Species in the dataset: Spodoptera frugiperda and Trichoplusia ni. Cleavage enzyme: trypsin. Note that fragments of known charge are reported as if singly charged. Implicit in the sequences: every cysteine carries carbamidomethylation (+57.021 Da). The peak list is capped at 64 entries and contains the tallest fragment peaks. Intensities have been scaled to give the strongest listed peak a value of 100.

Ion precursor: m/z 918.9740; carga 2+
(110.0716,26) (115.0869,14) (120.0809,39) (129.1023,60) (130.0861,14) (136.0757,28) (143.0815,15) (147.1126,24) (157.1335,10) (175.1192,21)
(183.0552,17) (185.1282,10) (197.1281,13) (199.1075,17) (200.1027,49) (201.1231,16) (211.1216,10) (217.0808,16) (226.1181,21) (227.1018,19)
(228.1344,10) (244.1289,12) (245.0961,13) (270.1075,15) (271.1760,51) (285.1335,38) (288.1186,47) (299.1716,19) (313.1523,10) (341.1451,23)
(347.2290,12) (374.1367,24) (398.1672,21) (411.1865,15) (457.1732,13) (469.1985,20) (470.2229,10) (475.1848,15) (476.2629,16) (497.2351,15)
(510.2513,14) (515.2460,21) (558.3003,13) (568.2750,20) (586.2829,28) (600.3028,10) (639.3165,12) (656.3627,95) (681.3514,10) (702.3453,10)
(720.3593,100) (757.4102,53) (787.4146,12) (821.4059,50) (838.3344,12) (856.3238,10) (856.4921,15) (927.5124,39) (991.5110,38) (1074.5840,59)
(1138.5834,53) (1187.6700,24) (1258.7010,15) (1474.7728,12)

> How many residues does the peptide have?
A total of 18 residues.

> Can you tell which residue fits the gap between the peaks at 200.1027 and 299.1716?
The observed gap, 99.0689, agrees with the residue mass of valine (V), 99.0684.

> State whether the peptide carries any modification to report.
Yes, this peptide has oxidation on M14.

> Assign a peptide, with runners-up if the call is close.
{"AAGVSEAIFAVTPM(+15.99)ETVK": "strong"}

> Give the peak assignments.
147.11 [y1], 347.23 [y3], 720.36 [y6], 821.41 [y7], 991.51 [y9], 1138.58 [y10], 143.08 [b2], 200.10 [b3], 299.17 [b4], 515.25 [b6], 586.28 [b7], 129.10 [y1-H2O], 130.09 [y1-NH3], 656.36 [y6-CH4SO], 702.35 [y6-H2O], 757.41 [y7-CH4SO], 927.51 [y9-CH4SO], 1074.58 [y10-CH4SO], 1187.67 [y11-CH4SO], 1258.70 [y12-CH4SO], 1474.77 [y14-CH4SO], 497.24 [b6-H2O], 568.28 [b7-H2O], 681.35 [b8-H2O], 115.09 [a2], 271.18 [a4], 226.12 [internal GVS-H2O], 228.13 [internal AGV], 244.13 [internal GVS], 270.11 [internal SEA-H2O], 288.12 [internal SEA], 374.14 [internal PM(+15.99)E], 475.18 [internal TPM(+15.99)E], 120.08 [Imm-F]

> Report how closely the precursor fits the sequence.
The deviation from the calculated m/z of 918.9742 is -0.2 ppm.